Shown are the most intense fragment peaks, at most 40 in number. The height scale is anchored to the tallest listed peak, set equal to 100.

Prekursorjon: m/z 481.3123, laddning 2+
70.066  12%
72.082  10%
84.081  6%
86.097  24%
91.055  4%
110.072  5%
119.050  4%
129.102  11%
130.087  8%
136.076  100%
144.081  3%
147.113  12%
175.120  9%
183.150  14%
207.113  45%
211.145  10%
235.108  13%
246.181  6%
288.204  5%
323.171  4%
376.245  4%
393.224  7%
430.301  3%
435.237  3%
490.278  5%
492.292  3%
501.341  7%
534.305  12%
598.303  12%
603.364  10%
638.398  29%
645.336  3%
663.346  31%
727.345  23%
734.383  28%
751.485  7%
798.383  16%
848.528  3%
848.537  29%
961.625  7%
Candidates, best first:
1) LPLHAAIVK [99%]
Calculated monoisotopic mass: 960.6120 Da
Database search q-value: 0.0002
Protein match: Eburicol 14-alpha-demethylase (SMACR_05737, A0A8S8ZRW9)
Residues: 355-363
Species: Sordaria macrospora
Neutral mass: 960.610 Da
Assignments:
y1 +K: 147.11
y2 +V: 246.18
y4 +AI: 430.30
y5 +A: 501.34
y6 +H: 638.40
y7 +L: 751.49
y7++: 376.25
y8 +P: 848.54
b2 +LP: 211.15
b6: 603.36
y1-H2O: 129.10
y1-NH3: 130.09
a2: 183.15
parent: 961.63
internal LHAA: 393.22
internal PLHAA: 490.28
Imm-P: 70.07
Imm-V: 72.08
Imm-K-NH3: 84.08
Imm-L/I: 86.10
Imm-H: 110.07

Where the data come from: Sample species: Sordaria macrospora. The sample: material: mycelium; medium: biomalt maize medium (BMM), liquid; time: 3 days growth; extract: anti-TagRFP-T pulldown, in-gel tryptic digest. Peptides were produced with trypsin as the protease. Acquisition instrument: Q Exactive HF. Multiply charged fragments may be listed at their singly charged m/z, since the data were charge-deconvoluted.